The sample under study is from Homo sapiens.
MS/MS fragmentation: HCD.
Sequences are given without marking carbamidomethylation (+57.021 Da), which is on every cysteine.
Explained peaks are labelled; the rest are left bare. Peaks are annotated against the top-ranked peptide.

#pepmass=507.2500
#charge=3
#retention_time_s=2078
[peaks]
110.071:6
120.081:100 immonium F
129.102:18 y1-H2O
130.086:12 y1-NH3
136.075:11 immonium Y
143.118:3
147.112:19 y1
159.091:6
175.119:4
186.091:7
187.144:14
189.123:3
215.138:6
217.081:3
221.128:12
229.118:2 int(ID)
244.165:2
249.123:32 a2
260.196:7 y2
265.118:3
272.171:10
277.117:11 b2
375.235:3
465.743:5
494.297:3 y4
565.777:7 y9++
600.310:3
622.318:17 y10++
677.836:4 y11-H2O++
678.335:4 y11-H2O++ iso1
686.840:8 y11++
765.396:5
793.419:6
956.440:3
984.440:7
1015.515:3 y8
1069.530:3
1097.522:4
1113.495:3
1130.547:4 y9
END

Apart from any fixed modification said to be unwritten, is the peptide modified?
No modification to report.

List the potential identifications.
FEIDYSRDSFLK
Reliability: probable

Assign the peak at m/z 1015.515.
At m/z 1015.515: y8, corresponding to the last 8 residues (YSRDSFLK), charge 1+.